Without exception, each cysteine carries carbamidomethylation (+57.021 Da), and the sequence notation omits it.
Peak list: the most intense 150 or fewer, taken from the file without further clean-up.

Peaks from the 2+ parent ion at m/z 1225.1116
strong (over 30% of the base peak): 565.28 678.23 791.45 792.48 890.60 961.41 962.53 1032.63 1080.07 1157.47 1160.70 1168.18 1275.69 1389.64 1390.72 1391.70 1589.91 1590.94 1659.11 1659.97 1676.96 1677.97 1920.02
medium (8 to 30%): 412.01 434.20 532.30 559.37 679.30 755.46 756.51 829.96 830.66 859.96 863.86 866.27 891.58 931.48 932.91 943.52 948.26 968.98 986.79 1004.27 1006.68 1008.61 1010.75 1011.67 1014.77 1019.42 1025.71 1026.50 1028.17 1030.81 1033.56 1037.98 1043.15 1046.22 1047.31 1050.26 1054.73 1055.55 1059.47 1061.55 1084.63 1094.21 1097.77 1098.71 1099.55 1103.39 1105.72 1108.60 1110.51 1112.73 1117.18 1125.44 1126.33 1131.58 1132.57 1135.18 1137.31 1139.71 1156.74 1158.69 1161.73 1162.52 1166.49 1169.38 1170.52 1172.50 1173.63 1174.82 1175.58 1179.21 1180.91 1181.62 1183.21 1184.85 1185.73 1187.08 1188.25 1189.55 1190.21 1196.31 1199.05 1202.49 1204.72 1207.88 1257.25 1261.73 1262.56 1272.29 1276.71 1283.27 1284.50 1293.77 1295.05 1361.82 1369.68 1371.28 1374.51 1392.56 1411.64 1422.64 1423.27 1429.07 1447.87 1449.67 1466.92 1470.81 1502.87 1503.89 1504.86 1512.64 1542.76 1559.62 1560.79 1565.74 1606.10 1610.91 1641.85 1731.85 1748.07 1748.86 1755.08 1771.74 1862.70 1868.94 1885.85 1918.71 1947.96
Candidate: DGSVTAGNASSLNDGAAAVLLMSAEK, 0.50; or DGSVTAGNASSINDGAAAVLLMSAEK, 0.50
These differ only by I and L, which have the same mass.
Peak annotations (top candidate): y14+ at 1389.64, y7+ at 791.45, y10+ at 1032.63, y17+ at 1676.96, y17+ 13C at 1677.97, y7+ 13C at 792.48, y8+ at 890.60, y14+ 13C at 1390.72, y16+ at 1589.91, y9+ at 961.41, y12+ at 1160.70, y5+ at 565.28, y13+ at 1275.69, y9+ 13C at 962.53, y6+ at 678.23, y10+ 13C at 1033.56, y12+ 13C at 1161.73, y4+ at 434.20, y13+ 13C at 1276.71, y8+ 13C at 891.58, b20+ at 1771.74, y22++ at 1046.22, b18+ at 1559.62, y18+ at 1748.07, y15+ at 1502.87, y6+ 13C at 679.30, b18-NH3+ at 1542.76, b18+ 13C at 1560.79, b19-NH3+ at 1641.85, b9-H2O+ at 755.46

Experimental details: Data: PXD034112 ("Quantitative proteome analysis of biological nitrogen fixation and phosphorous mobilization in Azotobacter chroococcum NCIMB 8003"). The sample: organism: Azotobacter chroococcum; strain: NCIMB 8003; material: cells. enzyme=trypsin. The fragmentation method was CID, and the measurements were made on Orbitrap Fusion. The fragment scans are low resolution (about ±0.5 m/z).